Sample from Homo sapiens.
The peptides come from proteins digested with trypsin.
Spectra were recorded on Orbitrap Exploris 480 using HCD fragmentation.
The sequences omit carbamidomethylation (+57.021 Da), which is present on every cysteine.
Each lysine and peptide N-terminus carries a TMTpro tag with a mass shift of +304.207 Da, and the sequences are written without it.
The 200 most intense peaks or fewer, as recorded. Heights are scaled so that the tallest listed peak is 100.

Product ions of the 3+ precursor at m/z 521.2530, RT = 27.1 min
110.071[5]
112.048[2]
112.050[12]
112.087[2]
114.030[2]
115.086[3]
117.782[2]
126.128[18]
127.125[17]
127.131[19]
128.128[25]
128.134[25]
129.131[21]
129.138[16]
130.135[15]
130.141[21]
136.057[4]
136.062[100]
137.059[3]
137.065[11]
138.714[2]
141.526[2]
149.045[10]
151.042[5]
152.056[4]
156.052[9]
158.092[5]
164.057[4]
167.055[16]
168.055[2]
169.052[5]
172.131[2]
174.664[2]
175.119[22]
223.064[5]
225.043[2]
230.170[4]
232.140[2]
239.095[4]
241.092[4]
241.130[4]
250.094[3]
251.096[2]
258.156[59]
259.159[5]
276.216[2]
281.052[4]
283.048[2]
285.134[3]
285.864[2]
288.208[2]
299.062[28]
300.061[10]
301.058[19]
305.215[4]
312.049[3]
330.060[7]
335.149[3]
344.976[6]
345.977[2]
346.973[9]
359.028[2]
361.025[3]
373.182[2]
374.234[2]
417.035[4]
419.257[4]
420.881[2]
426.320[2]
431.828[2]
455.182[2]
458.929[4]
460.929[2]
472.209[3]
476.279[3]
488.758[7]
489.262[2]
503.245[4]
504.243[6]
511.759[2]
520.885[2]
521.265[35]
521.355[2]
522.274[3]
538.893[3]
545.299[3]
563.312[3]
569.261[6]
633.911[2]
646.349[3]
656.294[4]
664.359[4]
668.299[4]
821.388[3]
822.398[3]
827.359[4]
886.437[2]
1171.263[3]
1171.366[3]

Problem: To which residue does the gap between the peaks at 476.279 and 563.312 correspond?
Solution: Peak-to-peak difference 87.033; matches serine (S), residue mass 87.032.

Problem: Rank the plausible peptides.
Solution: NGSTAGNSPHCR (confidence 0.99)

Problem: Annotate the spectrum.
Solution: 175.119 [y1], 335.149 [y2], 472.209 [y3], 569.261 [y4], 285.134 [y4++], 656.294 [y5], 827.359 [y7], 419.257 [b1], 476.279 [b2], 563.312 [b3], 664.359 [b4], 158.092 [y1-NH3], 455.182 [y3-NH3], 545.299 [b3-H2O], 646.349 [b4-H2O], 110.071 [immonium H], 112.087 [immonium R-NH3], 305.215 [whole tag], 126.128 [reporter ion], 127.125 [reporter ion], 127.131 [reporter ion], 128.128 [reporter ion], 128.134 [reporter ion], 129.131 [reporter ion], 129.138 [reporter ion], 130.135 [reporter ion], 130.141 [reporter ion]

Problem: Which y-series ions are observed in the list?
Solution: y1, y2, y3, y4, y5 and y7.

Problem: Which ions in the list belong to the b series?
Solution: b1, b2, b3 and b4.

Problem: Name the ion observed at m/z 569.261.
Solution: Ion: y4. m/z: 569.261. Corresponds to the last 4 residues (PHCR), charge 1+.